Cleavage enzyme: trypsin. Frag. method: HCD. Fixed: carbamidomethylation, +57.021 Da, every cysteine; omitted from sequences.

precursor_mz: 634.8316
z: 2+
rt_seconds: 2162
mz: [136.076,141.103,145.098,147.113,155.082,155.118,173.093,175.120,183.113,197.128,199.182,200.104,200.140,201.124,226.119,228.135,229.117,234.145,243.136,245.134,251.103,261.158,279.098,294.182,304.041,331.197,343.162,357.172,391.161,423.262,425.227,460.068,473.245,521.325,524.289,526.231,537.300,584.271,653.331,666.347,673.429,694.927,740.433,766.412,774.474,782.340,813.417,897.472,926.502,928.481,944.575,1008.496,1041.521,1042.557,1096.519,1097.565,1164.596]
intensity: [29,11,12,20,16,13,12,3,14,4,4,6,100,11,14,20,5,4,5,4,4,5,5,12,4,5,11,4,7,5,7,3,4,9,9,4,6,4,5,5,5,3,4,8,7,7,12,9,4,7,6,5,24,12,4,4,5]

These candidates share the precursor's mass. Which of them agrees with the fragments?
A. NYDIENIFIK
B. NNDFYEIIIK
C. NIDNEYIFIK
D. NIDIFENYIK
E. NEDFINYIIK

The answer is D. Count of matched b and y ions: 1 for A, 1 for B, 5 for C, 9 for D and 1 for E.

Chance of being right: 99%
Explained peaks: 136.08 is Imm-Y, 147.11 is y(1), 200.14 is a(2), 201.12 is internal-ID-CO, 228.14 is b(2), 229.12 is internal-ID, 261.16 is internal-IF, 343.16 is b(3), 391.16 is internal-FEN, 423.26 is y(3), 537.30 is y(4), 666.35 is y(5), 813.42 is y(6), 926.50 is y(7), 1041.52 is y(8)